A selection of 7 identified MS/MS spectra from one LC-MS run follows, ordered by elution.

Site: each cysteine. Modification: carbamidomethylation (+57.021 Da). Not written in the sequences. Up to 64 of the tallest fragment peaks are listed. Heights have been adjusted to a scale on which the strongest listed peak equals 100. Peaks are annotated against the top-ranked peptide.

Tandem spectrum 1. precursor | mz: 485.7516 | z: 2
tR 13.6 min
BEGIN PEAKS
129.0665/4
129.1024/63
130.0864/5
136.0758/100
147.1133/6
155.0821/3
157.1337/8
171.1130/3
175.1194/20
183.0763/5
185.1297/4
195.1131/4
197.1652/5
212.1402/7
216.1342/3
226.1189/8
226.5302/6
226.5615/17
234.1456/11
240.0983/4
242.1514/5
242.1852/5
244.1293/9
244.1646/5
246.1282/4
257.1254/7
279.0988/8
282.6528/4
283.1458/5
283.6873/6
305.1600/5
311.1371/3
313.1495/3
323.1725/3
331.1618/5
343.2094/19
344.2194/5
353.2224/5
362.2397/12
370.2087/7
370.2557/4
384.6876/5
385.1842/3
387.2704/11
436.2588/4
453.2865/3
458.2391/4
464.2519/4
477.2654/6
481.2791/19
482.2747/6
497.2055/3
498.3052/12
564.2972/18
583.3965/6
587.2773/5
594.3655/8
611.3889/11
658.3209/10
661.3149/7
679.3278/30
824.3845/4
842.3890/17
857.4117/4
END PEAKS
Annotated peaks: 157.1337 [a_2+]; 175.1194 [y_1+]; 185.1297 [b_2+]; 343.2094 [y_3+]; 384.6876 [y_7-H2O++]; 385.1842 [y_7-NH3++]; 458.2391 [y_4+]; 587.2773 [y_5+]; 658.3209 [y_6+]; 857.4117 [y_8+]
Suggested sequence: LAQAEDPAR
Probability correct: 90%
Precursor error: +0.7 ppm; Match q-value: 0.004; Precursor neutral mass: 969.489 Da
Probable second peptide in the scan: KLQQIYDSDKSK (3+, m/z 484.93): 147.1133 [y_1+]; 234.1456 [y_2+]; 242.1852 [b_2+]; 362.2397 [y_3+]; 477.2654 [y_4+]; 498.3052 [b_4+]; 564.2972 [y_5+]; 611.3889 [b_5+]; 679.3278 [y_6+]; 842.3890 [y_7+]

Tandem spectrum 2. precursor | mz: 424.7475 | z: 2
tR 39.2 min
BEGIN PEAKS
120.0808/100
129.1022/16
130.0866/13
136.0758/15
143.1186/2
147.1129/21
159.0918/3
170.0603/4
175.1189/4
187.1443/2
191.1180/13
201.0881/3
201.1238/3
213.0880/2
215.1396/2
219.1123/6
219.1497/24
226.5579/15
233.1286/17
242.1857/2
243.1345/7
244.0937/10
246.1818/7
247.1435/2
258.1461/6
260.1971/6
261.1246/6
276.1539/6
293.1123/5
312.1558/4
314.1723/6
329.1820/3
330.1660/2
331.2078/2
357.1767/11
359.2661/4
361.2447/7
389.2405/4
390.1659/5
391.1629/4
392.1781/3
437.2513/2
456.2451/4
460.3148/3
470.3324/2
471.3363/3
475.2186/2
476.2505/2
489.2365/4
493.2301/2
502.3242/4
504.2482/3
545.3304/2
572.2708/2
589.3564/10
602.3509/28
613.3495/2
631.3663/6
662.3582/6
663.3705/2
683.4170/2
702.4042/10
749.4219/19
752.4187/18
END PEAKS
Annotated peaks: 120.0808 [Imm-F]; 129.1022 [y_1-H2O+]; 130.0866 [y_1-NH3+]; 147.1129 [y_1+]; 215.1396 [internal-EL-CO]; 219.1497 [a_2+]; 243.1345 [internal-EL]; 244.0937 [internal-GGE]; 246.1818 [y_2+]; 247.1435 [b_2+]; 357.1767 [internal-GGEL]; 359.2661 [y_3+]; 391.1629 [internal-FGGE]; 545.3304 [y_5+]; 602.3509 [y_6+]; 749.4219 [y_7+]
Suggested sequence: VFGGELVK
Probability correct: 99%
Precursor error: +0.1 ppm; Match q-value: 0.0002; Precursor neutral mass: 847.480 Da

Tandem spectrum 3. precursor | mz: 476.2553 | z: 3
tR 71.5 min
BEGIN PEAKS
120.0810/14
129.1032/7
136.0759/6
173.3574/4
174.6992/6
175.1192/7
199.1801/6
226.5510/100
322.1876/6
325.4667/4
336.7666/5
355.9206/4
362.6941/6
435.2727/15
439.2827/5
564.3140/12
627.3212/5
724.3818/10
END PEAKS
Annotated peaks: 120.0810 [Imm-F]; 175.1192 [y_1+]; 322.1876 [y_2+]; 435.2727 [y_3+]; 564.3140 [y_4+]
Suggested sequence: KSIFCNLEIFR
Probability correct: 90%
Precursor error: +0.2 ppm; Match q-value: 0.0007; Precursor neutral mass: 1425.744 Da

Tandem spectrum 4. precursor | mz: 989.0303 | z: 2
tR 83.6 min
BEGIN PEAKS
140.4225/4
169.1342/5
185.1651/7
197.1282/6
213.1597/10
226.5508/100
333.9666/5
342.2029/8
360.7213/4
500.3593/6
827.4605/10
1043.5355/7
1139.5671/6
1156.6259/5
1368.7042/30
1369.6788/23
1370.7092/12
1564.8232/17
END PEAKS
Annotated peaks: 185.1651 [a_2+]; 213.1597 [b_2+]; 342.2029 [b_3+]; 500.3593 [y_4+]; 827.4605 [y_7+]; 1043.5355 [y_9+]; 1156.6259 [y_10+]; 1368.7042 [y_12+]; 1564.8232 [y_14+]
Suggested sequence: VIEAPVPDISEPDDVILR
Probability correct: 90%
Precursor error: -0.3 ppm; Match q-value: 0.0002; Precursor neutral mass: 1976.046 Da

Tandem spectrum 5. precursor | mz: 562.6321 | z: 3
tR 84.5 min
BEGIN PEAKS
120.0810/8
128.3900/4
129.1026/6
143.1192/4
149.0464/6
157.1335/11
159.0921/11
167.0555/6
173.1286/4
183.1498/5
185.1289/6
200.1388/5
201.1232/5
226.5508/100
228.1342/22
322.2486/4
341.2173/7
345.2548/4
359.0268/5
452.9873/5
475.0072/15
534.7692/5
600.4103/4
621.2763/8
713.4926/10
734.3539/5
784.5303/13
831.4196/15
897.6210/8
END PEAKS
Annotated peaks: 157.1335 [a_2+]; 159.0921 [Imm-W]; 185.1289 [b_2+]; 621.2763 [y_4+]; 734.3539 [y_5+]; 831.4196 [y_6+]
Suggested sequence: ALQDKLWPLWEMR
Probability correct: 90%
Precursor error: -0.9 ppm; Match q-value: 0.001; Precursor neutral mass: 1684.874 Da
Probable second peptide in the scan: LNLALVQILK (2+, m/z 562.87): 228.1342 [b_2+]; 341.2173 [b_3+]; 600.4103 [y_5+]; 713.4926 [y_6+]; 784.5303 [y_7+]

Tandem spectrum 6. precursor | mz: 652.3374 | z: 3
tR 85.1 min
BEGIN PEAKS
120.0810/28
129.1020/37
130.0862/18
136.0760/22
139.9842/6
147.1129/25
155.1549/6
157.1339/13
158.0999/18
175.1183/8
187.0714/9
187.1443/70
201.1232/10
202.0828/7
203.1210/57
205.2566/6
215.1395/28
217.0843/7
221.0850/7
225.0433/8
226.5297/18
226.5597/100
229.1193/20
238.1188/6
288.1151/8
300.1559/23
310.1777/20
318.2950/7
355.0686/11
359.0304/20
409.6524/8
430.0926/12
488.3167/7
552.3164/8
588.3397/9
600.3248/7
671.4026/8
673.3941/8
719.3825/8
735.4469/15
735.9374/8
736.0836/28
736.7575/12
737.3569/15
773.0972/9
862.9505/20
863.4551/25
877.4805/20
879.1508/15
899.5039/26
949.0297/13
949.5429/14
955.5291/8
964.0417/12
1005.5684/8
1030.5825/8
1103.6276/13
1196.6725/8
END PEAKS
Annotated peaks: 120.0810 [Imm-F]; 129.1020 [y_1-H2O+]; 130.0862 [y_1-NH3+]; 147.1129 [y_1+]; 203.1210 [a_2+]; 300.1559 [internal-AID]; 588.3397 [y_12++]; 673.3941 [y_7+]; 719.3825 [y_14++]; 862.9505 [y_17++]; 863.4551 [y_17++ isotope]; 877.4805 [y_9+]; 1005.5684 [y_10+]
Suggested sequence: MVTDAFDGLKGFAIDGGLK
Probability correct: 90%
Precursor error: +1.7 ppm; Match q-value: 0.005; Precursor neutral mass: 1953.990 Da

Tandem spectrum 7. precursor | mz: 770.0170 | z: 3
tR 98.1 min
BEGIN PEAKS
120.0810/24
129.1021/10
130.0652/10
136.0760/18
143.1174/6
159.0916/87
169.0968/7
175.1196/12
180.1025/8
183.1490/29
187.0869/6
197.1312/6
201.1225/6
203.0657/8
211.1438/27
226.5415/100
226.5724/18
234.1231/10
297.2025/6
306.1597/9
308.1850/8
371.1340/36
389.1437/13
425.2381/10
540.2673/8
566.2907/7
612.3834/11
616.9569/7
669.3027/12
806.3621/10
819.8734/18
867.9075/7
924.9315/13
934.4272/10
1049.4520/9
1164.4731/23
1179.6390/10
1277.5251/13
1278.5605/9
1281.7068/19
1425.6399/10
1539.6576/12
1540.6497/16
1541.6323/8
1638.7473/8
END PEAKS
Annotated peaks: 120.0810 [Imm-F]; 136.0760 [Imm-Y]; 159.0916 [Imm-W]; 169.0968 [internal-AP]; 175.1196 [y_1+]; 183.1490 [internal-PI-CO]; 203.0657 [b_2+]; 211.1438 [internal-PI]; 306.1597 [y_2+]; 371.1340 [b_3-H2O+]; 389.1437 [b_3+]; 425.2381 [internal-PIVD]; 540.2673 [y_4+]; 669.3027 [y_5+]; 806.3621 [y_6+]; 819.8734 [y_13++]; 867.9075 [y_14-NH3++]; 924.9315 [y_15++]; 934.4272 [y_7+]; 1049.4520 [y_8+]; 1164.4731 [y_9+]; 1539.6576 [y_12+]; 1540.6497 [y_12+ isotope]; 1638.7473 [y_13+]
Suggested sequence: DSWAPIVDFIDDQHEAYMR
Probability correct: 99%
Precursor error: +1.1 ppm; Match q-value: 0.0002; Precursor neutral mass: 2307.029 Da

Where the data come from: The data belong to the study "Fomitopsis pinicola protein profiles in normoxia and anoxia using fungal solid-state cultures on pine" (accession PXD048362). Sample origin: Fomitopsis pinicola. Digested with trypsin. The measurements were made on Orbitrap Exploris 480.